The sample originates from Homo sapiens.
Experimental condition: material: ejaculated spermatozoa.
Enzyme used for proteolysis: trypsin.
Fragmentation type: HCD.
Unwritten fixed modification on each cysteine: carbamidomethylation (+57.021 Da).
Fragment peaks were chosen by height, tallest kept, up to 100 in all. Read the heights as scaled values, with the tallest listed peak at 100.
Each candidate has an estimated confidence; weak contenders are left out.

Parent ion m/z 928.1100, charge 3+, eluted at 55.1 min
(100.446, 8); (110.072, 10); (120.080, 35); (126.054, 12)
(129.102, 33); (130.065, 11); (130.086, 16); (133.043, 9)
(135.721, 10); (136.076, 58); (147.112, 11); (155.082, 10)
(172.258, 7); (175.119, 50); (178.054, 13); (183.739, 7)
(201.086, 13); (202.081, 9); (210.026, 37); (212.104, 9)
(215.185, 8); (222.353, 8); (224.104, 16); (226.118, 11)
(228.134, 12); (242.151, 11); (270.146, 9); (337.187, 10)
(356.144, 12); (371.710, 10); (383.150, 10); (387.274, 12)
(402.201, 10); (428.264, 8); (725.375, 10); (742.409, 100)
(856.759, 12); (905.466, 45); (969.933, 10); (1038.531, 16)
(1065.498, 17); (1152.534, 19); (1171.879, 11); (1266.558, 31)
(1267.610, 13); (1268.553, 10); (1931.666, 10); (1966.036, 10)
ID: AEPGSLLQEYIN(deam)SINSCYPEEIVR
Confidence: about even
Other contenders: AEPGSLLQ(deam)EYINSINSCYPEEIVR (about even); AEPGSLLQEYINSINSCYPEEIVR via the M+1 peak (less likely)
Source protein: Sperm-associated antigen 6 (SPAG6, O75602)
Position in protein: 464-487
Species: Homo sapiens
Neutral mass: 2781.308 Da
Peaks accounted for for the leading candidate: 133.043 C(cam) immonium, 136.076 Y immonium, 155.082 internal PG, 175.119 y(1), 201.086 b(2), 202.081 internal NS, 228.134 internal IN, 242.151 internal LQ, 270.146 a(3), 356.144 internal PEE, 371.710 y(6)++, 387.274 y(3), 725.375 y(6)-NH3, 742.409 y(6), 905.466 y(7), 1065.498 y(8), 1152.534 y(9), 1266.558 y(10)